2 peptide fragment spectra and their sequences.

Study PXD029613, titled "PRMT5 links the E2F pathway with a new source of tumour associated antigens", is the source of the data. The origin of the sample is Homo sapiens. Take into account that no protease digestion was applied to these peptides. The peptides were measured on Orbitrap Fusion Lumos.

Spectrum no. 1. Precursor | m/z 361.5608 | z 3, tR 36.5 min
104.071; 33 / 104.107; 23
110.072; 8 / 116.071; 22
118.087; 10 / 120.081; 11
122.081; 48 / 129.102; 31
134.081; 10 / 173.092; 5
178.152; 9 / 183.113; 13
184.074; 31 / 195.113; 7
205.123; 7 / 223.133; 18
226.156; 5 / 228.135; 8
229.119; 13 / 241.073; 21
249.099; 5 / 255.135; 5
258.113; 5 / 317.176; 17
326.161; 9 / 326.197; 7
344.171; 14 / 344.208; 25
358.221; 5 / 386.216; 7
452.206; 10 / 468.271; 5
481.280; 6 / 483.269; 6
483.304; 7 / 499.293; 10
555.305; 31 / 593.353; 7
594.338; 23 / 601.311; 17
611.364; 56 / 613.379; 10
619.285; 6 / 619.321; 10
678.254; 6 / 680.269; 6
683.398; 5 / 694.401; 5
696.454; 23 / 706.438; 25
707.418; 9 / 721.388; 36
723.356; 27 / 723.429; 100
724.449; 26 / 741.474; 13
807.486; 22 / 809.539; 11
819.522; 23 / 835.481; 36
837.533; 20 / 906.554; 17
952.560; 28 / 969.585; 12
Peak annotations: 952.560 y(8)-NH3, 724.449 b(6), 706.438 b(6)-H2O, 696.454 a(6), 819.522 b(7)-H2O, 837.533 b(7), 229.119 y(2)-NH3, 969.585 y(8), 809.539 a(7), 118.087 y(1), 707.418 b(6)-NH3, 228.135 y(2)-H2O, 483.304 b(8)++
Best match: IQRTPKIQV (confidence 0.99)
Error: -0.2 ppm
Cleavages seen: 4 of 8

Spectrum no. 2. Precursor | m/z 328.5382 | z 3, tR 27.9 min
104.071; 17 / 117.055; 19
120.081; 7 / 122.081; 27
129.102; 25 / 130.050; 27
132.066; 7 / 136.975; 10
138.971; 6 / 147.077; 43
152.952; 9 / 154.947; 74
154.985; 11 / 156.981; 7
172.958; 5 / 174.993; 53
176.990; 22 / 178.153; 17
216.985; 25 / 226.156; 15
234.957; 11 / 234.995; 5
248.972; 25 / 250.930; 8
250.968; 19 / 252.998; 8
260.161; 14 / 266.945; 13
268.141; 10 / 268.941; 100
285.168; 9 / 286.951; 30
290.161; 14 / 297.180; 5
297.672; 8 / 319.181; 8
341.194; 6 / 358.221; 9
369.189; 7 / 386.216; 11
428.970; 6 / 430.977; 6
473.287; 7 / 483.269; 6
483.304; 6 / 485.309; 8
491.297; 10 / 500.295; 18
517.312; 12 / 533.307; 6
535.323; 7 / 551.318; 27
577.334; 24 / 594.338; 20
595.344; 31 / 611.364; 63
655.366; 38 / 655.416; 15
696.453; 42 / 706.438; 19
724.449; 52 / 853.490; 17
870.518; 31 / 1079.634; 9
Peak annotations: 724.449 b(6), 147.077 y(1), 696.453 a(6), 130.050 y(1)-NH3, 706.438 b(6)-H2O, 260.161 y(2), 386.216 b(3), 268.141 b(2)-NH3, 285.168 b(2), 358.221 a(3), 369.189 b(3)-NH3, 483.269 b(4)
Best match: QRTPIKLQ (confidence 0.90)
Error: +0.4 ppm
Cleavages seen: 5 of 7